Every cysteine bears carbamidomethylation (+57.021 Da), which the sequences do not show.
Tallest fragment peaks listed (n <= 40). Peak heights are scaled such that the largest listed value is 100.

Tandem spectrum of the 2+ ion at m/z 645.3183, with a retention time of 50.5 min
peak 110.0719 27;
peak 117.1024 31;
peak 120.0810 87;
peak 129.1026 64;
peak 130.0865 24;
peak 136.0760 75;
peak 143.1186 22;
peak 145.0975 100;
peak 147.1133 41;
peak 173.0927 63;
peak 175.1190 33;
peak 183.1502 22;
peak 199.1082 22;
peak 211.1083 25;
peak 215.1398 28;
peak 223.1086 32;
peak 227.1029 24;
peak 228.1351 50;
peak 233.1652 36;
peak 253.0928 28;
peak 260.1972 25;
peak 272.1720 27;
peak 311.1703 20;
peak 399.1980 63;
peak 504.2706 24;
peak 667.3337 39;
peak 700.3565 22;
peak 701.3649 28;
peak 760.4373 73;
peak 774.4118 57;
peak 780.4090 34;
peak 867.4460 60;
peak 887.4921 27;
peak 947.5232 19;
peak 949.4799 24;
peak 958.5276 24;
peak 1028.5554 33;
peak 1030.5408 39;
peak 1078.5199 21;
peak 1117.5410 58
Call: TASYSIYDLEK, secure, 98%
Elemental formula: C58H88N12O21; Intensity explained: 38%; Bonds covered: 6 of 10; Source protein: Acta1 protein (dpp4, B5DDZ4); Neutral mass: 1288.622 Da; Specificity: one end was not made by the enzyme
Explained peaks: {"y1+ +K": 147.1133, "y4+ +DLE": 504.2706, "y5+ +Y": 667.3337, "y6+ +I": 780.4090, "y7+ +S": 867.4460, "y9+ +SY": 1117.5410, "b2+ +TA": 173.0927, "y1-H2O+": 129.1026, "y1-NH3+": 130.0865, "a2+": 145.0975, "immonium Y": 136.0760}

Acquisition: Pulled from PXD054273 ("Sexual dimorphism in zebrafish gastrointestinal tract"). The sample under study is from Danio rerio. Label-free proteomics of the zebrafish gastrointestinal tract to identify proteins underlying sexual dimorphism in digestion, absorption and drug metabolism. Sample details: material: gastrointestinal tract. The protein sample was treated with trypsin for digestion. Run on Q Exactive HF, fragmented with HCD.